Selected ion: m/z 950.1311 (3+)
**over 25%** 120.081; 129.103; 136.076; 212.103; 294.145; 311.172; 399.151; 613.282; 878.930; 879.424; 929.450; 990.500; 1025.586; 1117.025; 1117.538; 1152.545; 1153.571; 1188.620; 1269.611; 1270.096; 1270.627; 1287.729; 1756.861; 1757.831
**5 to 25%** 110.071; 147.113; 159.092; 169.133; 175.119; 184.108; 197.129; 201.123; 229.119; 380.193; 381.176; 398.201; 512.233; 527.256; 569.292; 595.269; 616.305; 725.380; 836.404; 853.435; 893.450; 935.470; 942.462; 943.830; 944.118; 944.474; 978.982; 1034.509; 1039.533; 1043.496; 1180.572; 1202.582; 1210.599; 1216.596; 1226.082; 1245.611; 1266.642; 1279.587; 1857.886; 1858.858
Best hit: NPVSFAFEVTPDFMLYHQGVYTSAK
Assignment confidence: almost certain, 99%
PTMs: none | Error: +4.8 ppm | Bonds covered: 16 of 24 | Observed mass: 2847.371 Da
Assigned peaks: 120.081: immonium F, 879.424: y15++ isotope, 136.076: immonium Y, 311.172: b3, 1756.861: y15, 878.930: y15++, 1153.571: y10, 129.103: y1-H2O, 929.450: y16++, 1152.545: y20++, 294.145: b3-NH3, 1117.025: y19++, 990.500: y9, 212.103: b2, 1269.611: y22++, 1043.496: y18++, 110.071: immonium H, 147.113: y1, 380.193: b4-H2O, 978.982: y17++, 398.201: b4, 616.305: b6, 1858.858: b16, 1266.642: y11, 1226.082: y21++, 1857.886: y16, 169.133: internal-PV-CO, 853.435: y8, 836.404: y8-NH3, 569.292: y5, 725.380: y7, 197.129: internal-PV, 381.176: b4-NH3, 201.123: y2-NH3, 944.118: p-H2O+++, 527.256: b5-H2O, 184.108: a2, 229.119: internal-EV, 1034.509: y18-H2O++

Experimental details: The sample analysed here came from Scophthalmus maximus. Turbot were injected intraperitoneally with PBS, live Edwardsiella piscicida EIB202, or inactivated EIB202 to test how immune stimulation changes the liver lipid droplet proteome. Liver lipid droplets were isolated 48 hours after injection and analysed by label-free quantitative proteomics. Recorded for this sample: material: liver lipid droplets; time: 48 hours post-injection; treatment: PBS injection (control). Proteins were digested with trypsin. MS2 spectra: HCD, acquired on Q Exactive HF.